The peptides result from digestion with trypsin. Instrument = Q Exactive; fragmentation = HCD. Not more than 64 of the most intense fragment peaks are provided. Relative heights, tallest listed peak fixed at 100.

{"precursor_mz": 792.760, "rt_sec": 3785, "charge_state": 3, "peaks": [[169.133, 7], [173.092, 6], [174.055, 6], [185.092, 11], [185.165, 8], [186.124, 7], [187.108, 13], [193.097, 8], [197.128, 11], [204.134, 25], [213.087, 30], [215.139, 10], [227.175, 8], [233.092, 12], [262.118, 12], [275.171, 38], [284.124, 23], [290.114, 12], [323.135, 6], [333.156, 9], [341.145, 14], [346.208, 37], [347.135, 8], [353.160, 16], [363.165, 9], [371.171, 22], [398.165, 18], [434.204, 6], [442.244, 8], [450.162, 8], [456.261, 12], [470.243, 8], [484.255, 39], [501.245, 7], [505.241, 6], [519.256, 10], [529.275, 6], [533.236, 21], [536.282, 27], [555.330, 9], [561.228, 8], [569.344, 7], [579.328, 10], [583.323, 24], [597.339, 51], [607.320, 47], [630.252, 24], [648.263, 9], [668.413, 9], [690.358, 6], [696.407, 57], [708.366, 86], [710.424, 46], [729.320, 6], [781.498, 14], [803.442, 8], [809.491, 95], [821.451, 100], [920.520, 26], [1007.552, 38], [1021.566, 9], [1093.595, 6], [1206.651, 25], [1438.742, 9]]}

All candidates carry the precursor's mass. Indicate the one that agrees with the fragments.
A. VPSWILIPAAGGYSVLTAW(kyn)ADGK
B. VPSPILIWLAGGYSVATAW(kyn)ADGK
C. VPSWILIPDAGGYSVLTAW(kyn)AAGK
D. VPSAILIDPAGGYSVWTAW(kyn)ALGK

Result: C, VPSWILIPDAGGYSVLTAW(kyn)AAGK.

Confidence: high
Peak annotations: 204.13 is y2 | 275.17 is y3 | 346.21 is y4 | 536.28 is y5 | 607.32 is y6 | 708.37 is y7 | 821.45 is y8 | 920.52 is y9 | 1007.55 is y10 | 197.13 is b2 | 470.24 is b4 | 583.32 is b5 | 696.41 is b6 | 809.49 is b7 | 1021.57 is b9 | 1206.65 is b12 | 186.12 is y2-18 | 187.11 is y2-17 | 519.26 is y5-17 | 690.36 is y7-18 | 803.44 is y8-18 | 1438.74 is b14-18 | 169.13 is a2 | 442.24 is a4 | 555.33 is a5 | 668.41 is a6 | 781.50 is a7 | 173.09 is int TA | 185.09 is int PS | 213.09 is int PD | 215.14 is int LT | 227.18 is int IL | 262.12 is int AW(kyn) | 284.12 is int PDA | 333.16 is int AW(kyn)A | 341.15 is int PDAG | 353.16 is int PSW-18 | 363.17 is int TAW(kyn) | 371.17 is int PSW | 398.17 is int PDAGG | 434.20 is int TAW(kyn)A | 484.26 is int PSWI | 561.23 is int PDAGGY | 597.34 is int PSWIL | 710.42 is int PSWILI